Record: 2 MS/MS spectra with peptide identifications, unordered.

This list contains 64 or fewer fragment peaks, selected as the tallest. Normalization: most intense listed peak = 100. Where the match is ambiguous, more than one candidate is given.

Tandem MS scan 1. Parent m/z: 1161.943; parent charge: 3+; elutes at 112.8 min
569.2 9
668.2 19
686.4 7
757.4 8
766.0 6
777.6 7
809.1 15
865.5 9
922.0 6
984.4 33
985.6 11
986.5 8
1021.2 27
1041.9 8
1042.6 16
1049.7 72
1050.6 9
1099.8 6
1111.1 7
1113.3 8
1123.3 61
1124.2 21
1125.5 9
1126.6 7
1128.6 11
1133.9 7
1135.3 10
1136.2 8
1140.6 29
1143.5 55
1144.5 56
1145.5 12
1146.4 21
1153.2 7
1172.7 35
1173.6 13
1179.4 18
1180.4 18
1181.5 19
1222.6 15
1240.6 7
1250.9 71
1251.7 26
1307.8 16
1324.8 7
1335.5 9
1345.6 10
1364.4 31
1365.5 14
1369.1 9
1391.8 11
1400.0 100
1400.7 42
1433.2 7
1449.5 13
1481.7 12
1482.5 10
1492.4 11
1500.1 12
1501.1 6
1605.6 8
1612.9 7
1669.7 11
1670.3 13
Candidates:
#1 (pyro)-QNLM(ox)TVANLGVVFGPTLLRPQEETVAAIM(ox)DIK: secure
Modified residues: cyclisation to pyroglutamate on the N-terminus, oxidation on M4 and oxidation on M29; Bonds covered: 16 of 31; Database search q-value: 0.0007; Source protein: Rho GTPase-activating protein 26 (Arhgap26, Q6ZQ82); Order not shown by the fragments: Q1-M4, N8-L9, G10-V11, P15-T16, R19-V25, A26-I28, M29-D30
Peak assignments: 569.2 b5-H2O; 668.2 b6-H2O; 686.4 b6; 757.4 b7; 777.6 y7; 809.1 y14(2+); 865.5 y15(2+); 922.0 y16(2+); 984.4 b9; 985.6 b9 iso1; 1021.2 y18(2+); 1049.7 y19(2+); 1123.3 y20(2+); 1140.6 b11; 1172.7 y21(2+); 1222.6 b12-NH3 or y22(2+); 1250.9 y23(2+); 1364.4 y25(2+); 1400.0 y26(2+); 1449.5 y27(2+); 1481.7 b28(2+); 1500.1 y28(2+); 1612.9 b30(2+); 1669.7 b31(2+)

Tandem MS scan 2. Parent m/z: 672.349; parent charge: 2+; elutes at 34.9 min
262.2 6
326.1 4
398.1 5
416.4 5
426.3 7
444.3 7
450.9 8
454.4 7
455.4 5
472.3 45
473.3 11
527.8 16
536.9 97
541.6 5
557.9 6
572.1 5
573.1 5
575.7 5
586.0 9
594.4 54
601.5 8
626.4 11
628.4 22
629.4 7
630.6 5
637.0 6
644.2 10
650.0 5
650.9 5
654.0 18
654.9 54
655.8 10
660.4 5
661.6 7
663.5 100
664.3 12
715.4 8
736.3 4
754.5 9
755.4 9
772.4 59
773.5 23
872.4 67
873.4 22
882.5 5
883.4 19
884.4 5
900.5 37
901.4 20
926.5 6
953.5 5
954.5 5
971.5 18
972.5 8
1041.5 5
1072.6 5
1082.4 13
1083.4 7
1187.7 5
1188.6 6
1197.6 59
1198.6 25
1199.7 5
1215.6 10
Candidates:
#1 GVDTAQGSRPLDK: secure
Modified residues: none; Bonds covered: 10 of 12; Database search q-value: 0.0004; Source protein: Embryonal Fyn-associated substrate (Efs, Q64355); Order not shown by the fragments: G1-V2, P10-L11
Peak assignments: 262.2 y2; 426.3 b5-H2O; 444.3 b5; 450.9 y8(2+); 472.3 y4; 473.3 y4 iso1; 527.8 y10-H2O(2+); 536.9 y10(2+); 594.4 y11(2+); 628.4 y5; 663.5 precursor-H2O(2+); 715.4 y6; 754.5 y7-H2O; 755.4 y7-NH3; 772.4 y7; 773.5 y7 iso1; 872.4 b9; 873.4 b9 iso1; 882.5 y8-H2O; 883.4 y8-NH3; 884.4 y8-NH3 iso1; 900.5 y8; 901.4 y8 iso1; 953.5 y9-H2O; 954.5 y9-NH3; 971.5 y9; 972.5 y9 iso1; 1072.6 y10; 1082.4 b11; 1083.4 b11 iso1; 1187.7 y11; 1197.6 b12; 1198.6 b12 iso1

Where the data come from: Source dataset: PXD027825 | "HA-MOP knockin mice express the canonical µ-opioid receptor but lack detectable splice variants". The material is from Mus musculus. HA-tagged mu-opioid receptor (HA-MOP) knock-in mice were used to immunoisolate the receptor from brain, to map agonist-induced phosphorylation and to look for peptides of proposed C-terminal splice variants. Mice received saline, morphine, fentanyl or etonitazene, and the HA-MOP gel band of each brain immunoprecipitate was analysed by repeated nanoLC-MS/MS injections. Recorded for this sample: material: brain HA immunoprecipitate, HA-MOP gel band; genotype: HA-MOP knock-in (HA-tagged Oprm1); treatment: morphine; dose: 30 mg/kg i.p; time: 30 min; extract: anti-HA immunoprecipitation, in-gel tryptic digest. Digestion of the proteins employed trypsin. Tandem mass spectra were obtained on LTQ Orbitrap Velos by means of CID fragmentation. MS2 resolution: low (0.5 m/z tolerance).